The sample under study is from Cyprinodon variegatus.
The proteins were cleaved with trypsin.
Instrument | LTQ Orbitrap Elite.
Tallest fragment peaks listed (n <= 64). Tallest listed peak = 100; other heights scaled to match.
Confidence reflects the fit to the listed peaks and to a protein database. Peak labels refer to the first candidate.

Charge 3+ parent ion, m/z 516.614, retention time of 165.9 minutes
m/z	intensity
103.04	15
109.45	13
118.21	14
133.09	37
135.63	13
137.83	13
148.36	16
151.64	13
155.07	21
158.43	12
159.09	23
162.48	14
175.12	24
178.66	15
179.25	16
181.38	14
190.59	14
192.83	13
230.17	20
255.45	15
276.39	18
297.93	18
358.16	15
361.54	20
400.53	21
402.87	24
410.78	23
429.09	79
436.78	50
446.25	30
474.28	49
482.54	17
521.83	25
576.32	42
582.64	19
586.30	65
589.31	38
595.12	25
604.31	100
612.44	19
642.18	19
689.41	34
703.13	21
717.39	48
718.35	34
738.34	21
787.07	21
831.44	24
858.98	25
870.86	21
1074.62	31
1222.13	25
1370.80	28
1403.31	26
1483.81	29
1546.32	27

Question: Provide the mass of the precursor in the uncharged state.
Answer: 1546.820 Da, where the mass equals 3 times (m/z − 1.00728).

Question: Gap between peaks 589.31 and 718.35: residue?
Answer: That is a gap of 129.04, so it matches glutamate (E) (residue mass 129.04).

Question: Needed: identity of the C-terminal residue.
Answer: Arginine (R)

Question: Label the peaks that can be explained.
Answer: 604.31 is b4, 586.30 is b4-H2O, 474.28 is y3, 717.39 is b5, 576.32 is a4, 589.31 is y4, 718.35 is y5, 689.41 is a5, 446.25 is b2, 175.12 is y1, 831.44 is y6, 159.09 is imm W, 230.17 is tag ion, 358.16 is LED internal

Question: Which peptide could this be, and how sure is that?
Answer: [TMT6plex]-TDASLLEDLWR
Certainty: high, 99%

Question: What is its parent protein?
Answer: Aldehyde dehydrogenase 16 family, member A1 (A0A3Q2FW60), residues 765 to 775.

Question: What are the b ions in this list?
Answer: b2, b4 and b5.